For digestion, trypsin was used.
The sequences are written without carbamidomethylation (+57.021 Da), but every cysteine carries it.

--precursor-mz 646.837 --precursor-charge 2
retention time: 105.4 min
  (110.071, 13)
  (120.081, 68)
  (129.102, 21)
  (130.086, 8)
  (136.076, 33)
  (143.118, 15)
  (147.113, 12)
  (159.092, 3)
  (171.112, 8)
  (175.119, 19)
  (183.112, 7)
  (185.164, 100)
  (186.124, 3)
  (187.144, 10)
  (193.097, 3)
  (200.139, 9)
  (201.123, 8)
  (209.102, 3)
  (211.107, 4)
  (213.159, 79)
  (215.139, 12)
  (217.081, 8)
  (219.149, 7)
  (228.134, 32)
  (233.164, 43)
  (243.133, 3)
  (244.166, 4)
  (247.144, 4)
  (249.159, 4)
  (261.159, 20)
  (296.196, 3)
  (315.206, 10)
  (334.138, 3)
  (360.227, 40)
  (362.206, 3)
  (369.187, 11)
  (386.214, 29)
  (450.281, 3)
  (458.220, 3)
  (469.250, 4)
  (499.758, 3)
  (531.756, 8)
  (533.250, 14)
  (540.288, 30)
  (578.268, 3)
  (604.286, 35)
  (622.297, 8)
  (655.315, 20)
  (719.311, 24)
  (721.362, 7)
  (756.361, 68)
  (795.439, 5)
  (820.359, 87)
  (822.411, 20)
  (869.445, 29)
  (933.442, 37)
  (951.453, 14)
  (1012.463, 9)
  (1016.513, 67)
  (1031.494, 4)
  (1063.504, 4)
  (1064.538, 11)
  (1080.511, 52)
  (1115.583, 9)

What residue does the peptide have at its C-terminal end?
Arginine, symbol R.

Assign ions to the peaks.
Imm-F = 120.081, y1 = 175.119, a2 = 185.164, int LT-CO = 187.144, b2 = 213.159, int LT = 215.139, int TD = 217.081, int VF-CO = 219.149, int FL-CO = 233.164, int VF = 247.144, int FL = 261.159, b3 = 360.227, int FLT = 362.206, y3-NH3 = 369.187, y3 = 386.214, y8-H2O(2+) = 458.220, y4-CH4SO = 469.250, y9-H2O(2+) = 531.756, y4 = 533.250, y5-CH4SO = 540.288, y5 = 604.286, y6-CH4SO = 655.315, y6 = 719.311, y7-CH4SO = 756.361, y7 = 820.359, y8-CH4SO = 869.445, y8 = 933.442, y9-CH4SO = 1016.513, y9 = 1080.511, y10-CH4SO = 1115.583

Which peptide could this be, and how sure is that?
IVFLTDAM[Oxidation]PNR, probability 99%

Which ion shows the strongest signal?
The ion a2 gives the peak at m/z 185.164; it corresponds to the first 2 residues (IV), charge 1+, minus CO.

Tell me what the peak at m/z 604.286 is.
m/z 604.286 corresponds to y5, i.e. the last 5 residues (AMPNR), charge 1+.

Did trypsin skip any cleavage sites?
None were missed.

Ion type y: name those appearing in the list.
y1, y3, y4, y5, y6, y7, y8 and y9.